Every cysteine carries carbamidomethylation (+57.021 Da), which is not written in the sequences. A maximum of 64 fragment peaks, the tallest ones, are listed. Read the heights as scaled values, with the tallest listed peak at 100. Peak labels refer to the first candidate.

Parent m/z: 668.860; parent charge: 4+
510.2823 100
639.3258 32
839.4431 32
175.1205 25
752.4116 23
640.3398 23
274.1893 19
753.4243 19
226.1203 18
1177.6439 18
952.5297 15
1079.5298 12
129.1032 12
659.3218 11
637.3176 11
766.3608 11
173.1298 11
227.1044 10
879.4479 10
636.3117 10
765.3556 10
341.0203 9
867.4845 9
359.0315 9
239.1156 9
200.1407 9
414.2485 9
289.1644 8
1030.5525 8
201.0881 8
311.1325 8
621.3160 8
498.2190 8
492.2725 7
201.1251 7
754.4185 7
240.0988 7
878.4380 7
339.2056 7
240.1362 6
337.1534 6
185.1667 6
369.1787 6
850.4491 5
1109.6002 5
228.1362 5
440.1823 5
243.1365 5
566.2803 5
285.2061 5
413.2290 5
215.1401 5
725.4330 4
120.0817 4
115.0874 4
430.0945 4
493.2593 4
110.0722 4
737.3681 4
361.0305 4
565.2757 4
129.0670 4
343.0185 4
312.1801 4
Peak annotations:
175.1205  y_1
312.1801  y_2
413.2290  y_3
510.2823  y_4
639.3258  y_5
752.4116  y_6
839.4431  y_7
952.5297  y_8
1177.6439  y_10
285.2061  b_2
414.2485  b_3
640.3398  b_5
753.4243  b_6
1109.6002  b_9
492.2725  y_4-18
493.2593  y_4-17
621.3160  y_5-18
850.4491  b_7-17
725.4330  a_6
173.1298  int. IS-28
200.1407  int. IN-28
201.1251  int. IS
215.1401  int. EI-28
226.1203  int. PQ
227.1044  int. EP
228.1362  int. IN
239.1156  int. TH
243.1365  int. EI
339.2056  int. PQI
110.0722  imm H
Proposed sequence: RKEPEINIEEKEPQISIEPTHR
Conf.: 99%
Also possible: nothing close
Monoisotopic mass: 2671.3929 Da
Matched intensity: 62%
Backbone bonds with an ion: 14 of 21
Source protein: Protocadherin-20 (PCDH20, Q8N6Y1)
Position in protein: 858-879
Protein's organism: Homo sapiens
Order not shown by the fragments: R1-K2, P4-E5, N7-E9, E10-E12, P13-Q14
Another precursor seems to contribute: QQAELEAFENR, 2+, precursor 667.82. Ions: y_2 289.1644, y_4 565.2757, y_5 636.3117, y_6 765.3556, y_7 878.4380

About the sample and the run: Biological source: Homo sapiens. Fragmentation method: HCD.